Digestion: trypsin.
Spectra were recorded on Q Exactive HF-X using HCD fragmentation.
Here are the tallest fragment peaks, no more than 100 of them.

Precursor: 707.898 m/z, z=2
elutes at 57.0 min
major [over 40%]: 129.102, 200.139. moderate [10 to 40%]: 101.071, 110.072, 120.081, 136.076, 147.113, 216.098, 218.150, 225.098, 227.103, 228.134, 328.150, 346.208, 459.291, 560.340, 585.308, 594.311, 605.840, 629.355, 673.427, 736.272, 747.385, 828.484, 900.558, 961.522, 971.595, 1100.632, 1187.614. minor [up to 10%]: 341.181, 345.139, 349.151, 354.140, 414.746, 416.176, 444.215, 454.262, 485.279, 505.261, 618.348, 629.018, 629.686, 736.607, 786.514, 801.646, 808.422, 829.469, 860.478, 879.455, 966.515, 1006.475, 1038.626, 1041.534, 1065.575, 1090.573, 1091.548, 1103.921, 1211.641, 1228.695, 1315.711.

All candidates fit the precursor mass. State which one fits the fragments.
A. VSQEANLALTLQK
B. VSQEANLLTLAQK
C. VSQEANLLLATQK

Answer: B
Match counts for b and y ions: 9 for A, 12 for B and 10 for C.

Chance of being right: 0.99
Identified fragments:
| m/z | ion |
|---|---|
| 147.113 | y1 |
| 346.208 | y3 |
| 459.291 | y4 |
| 560.340 | y5 |
| 673.427 | y6 |
| 786.514 | y7 |
| 900.558 | y8 |
| 971.595 | y9 |
| 1100.632 | y10 |
| 1228.695 | y11 |
| 1315.711 | y12 |
| 444.215 | b4 |
| 129.102 | y1-H2O |
| 1211.641 | y11-NH3 |
| 605.840 | y11-H2O²⁺ |
| 345.139 | int(SQE) |
| 416.176 | int(SQEA) |
| 101.071 | imm(Q) |
Probable co-eluting peptide: NIPETLELSAEAK (2+), giving y2 218.150, b2 228.134, y5 505.261, y6 618.348, y7 747.385, y8 860.478, y9 961.522, y10 1090.573, y11 1187.614